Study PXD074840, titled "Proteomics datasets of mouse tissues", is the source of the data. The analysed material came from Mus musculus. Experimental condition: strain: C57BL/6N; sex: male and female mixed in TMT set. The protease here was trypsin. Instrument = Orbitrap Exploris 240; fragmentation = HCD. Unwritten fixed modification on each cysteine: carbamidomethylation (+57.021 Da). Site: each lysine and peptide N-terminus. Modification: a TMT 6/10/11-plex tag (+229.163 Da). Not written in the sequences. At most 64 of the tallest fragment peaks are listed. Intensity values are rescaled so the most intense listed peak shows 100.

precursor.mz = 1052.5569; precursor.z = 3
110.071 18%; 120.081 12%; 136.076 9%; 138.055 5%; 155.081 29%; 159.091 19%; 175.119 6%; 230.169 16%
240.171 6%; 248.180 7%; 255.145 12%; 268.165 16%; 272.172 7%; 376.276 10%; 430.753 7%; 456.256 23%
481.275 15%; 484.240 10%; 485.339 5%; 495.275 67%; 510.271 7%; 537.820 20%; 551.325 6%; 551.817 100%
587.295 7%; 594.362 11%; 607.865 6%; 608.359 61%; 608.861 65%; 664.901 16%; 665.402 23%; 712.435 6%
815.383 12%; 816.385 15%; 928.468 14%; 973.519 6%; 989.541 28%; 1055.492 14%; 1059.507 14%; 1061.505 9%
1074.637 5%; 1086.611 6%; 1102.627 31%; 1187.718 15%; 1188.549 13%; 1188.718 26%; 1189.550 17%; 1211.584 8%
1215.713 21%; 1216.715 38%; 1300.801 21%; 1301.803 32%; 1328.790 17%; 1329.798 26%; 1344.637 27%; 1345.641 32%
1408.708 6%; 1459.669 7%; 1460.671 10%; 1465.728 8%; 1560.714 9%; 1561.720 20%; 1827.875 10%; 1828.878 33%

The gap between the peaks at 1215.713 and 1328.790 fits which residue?
The distance between the peaks is 113.077, which fits the residue mass of leucine or isoleucine (L/I), 113.084.

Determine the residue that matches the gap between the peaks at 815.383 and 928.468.
Gap 113.085: leucine or isoleucine (L/I), residue mass 113.084.

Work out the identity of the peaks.
175.119 = y(1); 272.172 = y(2); 456.256 = y(4); 587.295 = y(5); 815.383 = y(7); 928.468 = y(8); 1059.507 = y(9); 1188.549 = y(10); 1344.637 = y(12); 1459.669 = y(13); 1560.714 = y(14); 1827.875 = y(17); 485.339 = b(2); 430.753 = b(5)++; 989.541 = b(6); 495.275 = b(6)++; 1102.627 = b(7); 551.817 = b(7)++; 1215.713 = b(8); 608.359 = b(8)++; 1328.790 = b(9); 664.901 = b(9)++; 255.145 = y(2)-NH3; 712.435 = b(4)-NH3; 1074.637 = a(7); 1187.718 = a(8); 1300.801 = a(9); 155.081 = int PG; 268.165 = int IPG; 484.240 = int PGITN(+0.98); 120.081 = imm(F); 230.169 = intact tag; 608.861 = b(8)++ 13C; 665.402 = b(9)++ 13C; 1189.550 = y(10) 13C; 1301.803 = a(9) 13C; 1329.798 = b(9) 13C; 1345.641 = y(12) 13C; 1460.671 = y(13) 13C

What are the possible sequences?
* RVPFMELIIPGITN(+0.98)GVEMLNNMPSPR | confident

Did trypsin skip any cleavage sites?
Missed sites: 1, after R1.

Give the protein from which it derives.
Sulfotransferase 1 family member D1 (Sult1d1, Q3UZZ6), residues 78 to 103.